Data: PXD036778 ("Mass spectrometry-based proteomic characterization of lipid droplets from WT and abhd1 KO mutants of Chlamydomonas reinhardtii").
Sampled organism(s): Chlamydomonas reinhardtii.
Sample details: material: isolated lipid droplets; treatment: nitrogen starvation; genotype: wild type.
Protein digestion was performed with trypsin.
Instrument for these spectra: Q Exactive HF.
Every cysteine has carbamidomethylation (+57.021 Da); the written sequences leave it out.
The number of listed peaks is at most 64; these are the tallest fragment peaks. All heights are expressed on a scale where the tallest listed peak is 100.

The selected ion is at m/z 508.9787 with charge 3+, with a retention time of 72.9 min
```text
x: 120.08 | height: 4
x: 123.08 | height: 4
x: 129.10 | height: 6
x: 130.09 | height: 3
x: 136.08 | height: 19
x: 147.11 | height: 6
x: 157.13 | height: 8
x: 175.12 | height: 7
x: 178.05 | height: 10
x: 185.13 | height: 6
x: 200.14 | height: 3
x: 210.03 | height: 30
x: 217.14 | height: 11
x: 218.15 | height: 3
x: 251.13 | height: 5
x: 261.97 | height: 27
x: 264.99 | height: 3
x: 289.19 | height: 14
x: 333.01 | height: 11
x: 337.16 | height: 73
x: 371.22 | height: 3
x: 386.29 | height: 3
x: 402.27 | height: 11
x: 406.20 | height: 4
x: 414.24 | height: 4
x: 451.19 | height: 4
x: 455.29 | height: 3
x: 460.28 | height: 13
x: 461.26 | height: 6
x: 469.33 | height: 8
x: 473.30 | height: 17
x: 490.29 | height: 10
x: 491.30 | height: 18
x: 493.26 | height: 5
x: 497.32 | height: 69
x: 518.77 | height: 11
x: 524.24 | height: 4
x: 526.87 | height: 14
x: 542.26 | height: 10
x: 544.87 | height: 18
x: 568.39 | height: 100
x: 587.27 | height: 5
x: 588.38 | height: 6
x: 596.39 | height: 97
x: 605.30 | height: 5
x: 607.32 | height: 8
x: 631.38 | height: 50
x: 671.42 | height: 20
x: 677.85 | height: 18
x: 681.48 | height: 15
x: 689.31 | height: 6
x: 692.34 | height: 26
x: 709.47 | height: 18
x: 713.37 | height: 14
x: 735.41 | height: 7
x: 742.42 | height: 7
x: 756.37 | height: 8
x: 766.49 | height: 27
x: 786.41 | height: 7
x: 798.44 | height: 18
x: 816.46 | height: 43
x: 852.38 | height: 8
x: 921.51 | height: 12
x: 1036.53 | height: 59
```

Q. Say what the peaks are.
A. 120.08 -> b2-17(2+) | 129.10 -> y1-18 | 130.09 -> y1-17 | 147.11 -> y1 | 200.14 -> y2-18 | 218.15 -> y2 | 289.19 -> y3 | 371.22 -> y8-18(2+) | 402.27 -> y4 | 469.33 -> a4 | 473.30 -> y5 | 497.32 -> b4 | 568.39 -> a5 | 596.39 -> b5 | 631.38 -> y7 | 681.48 -> a6 | 709.47 -> b6 | 766.49 -> b7 | 816.46 -> y9

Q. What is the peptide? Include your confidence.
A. VRLQVLGQGTALAAK (very high, 99%)

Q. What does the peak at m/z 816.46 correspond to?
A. mz=816.46; ion=y9; description=the last 9 residues (GQGTALAAK), charge 1+